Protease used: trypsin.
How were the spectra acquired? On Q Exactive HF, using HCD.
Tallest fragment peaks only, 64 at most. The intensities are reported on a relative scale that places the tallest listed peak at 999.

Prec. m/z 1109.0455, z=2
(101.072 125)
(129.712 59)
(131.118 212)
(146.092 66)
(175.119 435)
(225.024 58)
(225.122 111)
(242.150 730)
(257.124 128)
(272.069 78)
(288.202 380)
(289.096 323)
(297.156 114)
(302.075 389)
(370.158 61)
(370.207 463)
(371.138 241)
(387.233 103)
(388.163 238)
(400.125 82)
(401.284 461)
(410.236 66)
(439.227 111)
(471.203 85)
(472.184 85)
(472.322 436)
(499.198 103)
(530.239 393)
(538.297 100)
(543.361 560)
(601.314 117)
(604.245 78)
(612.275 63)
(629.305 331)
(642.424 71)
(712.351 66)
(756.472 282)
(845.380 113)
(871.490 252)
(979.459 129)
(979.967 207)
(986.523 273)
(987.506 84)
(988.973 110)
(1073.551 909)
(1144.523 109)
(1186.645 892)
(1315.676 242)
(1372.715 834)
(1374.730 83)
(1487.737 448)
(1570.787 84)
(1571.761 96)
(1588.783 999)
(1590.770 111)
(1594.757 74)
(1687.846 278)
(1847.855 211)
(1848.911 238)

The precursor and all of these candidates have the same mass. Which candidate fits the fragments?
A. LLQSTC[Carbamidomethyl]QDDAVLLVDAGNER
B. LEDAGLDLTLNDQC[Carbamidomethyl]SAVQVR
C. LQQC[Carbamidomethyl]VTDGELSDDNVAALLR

Result: C, LQQC[Carbamidomethyl]VTDGELSDDNVAALLR. Count of matched b and y ions: 2 for A, 1 for B and 23 for C.

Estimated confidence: 99%
Assignments: y1 = 175.119; y2 = 288.202; y3 = 401.284; y4 = 472.322; y5 = 543.361; y6 = 642.424; y7 = 756.472; y8 = 871.490; y9 = 986.523; y10 = 1073.551; y11 = 1186.645; y12 = 1315.676; y13 = 1372.715; y14 = 1487.737; y15 = 1588.783; y16 = 1687.846; y17 = 1847.855; b2 = 242.150; b3 = 370.207; b4 = 530.239; b5 = 629.305; b7 = 845.380; b10 = 1144.523; y15-H2O = 1570.787; y15-NH3 = 1571.761; y18-H2O(2+) = 979.459; y18-NH3(2+) = 979.967; b2-NH3 = 225.122; b5-NH3 = 612.275; b6-H2O = 712.351; a5 = 601.314; internal QQ = 257.124; internal QC[Carbamidomethyl] = 289.096; internal QC[Carbamidomethyl]V = 388.163; immonium Q = 101.072